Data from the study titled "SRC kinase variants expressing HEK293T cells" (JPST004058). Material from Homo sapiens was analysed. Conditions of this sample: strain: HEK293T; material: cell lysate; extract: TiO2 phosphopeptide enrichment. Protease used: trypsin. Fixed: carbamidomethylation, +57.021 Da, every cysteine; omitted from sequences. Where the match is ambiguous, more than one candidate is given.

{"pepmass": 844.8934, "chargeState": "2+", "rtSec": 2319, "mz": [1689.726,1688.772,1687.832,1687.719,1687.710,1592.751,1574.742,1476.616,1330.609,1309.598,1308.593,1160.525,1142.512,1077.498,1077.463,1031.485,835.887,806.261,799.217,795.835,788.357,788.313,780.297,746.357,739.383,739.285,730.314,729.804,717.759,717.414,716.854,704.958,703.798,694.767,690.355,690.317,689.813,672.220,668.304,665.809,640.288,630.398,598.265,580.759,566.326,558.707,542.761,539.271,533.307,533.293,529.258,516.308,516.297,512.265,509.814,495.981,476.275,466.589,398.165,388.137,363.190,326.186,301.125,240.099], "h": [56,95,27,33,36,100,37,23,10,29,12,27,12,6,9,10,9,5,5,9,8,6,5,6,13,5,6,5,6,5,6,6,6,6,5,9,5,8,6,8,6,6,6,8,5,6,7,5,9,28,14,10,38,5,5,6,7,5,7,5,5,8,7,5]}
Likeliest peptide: EQTGLEAY[+79.9663]ALGLDTK [99%]
Modifications: phosphorylation on Y8
Chemical formula: C70H114N17O29P
Explained intensity: 30%
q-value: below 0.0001
Taxon: Homo sapiens
Neutral mass: 1687.772 Da
Order not shown by the fragments: E1-T3, G4-L5, A7-Y8, A9-L10, D13-K15
Ions assigned:
m/z 363.190: y3
m/z 476.275: y4
m/z 533.293: y5
m/z 717.414: y7
m/z 1031.485: y9
m/z 1160.525: y10
m/z 580.759: y10^2
m/z 1330.609: y12
m/z 665.809: y12^2
m/z 529.258: b5
m/z 1142.512: y10-H2O
m/z 240.099: b2-H2O
m/z 398.165: b4-H2O
m/z 640.288: b6-H2O
m/z 1308.593: b12-H2O
m/z 835.887: precursor-H2O^2
m/z 1688.772: precursor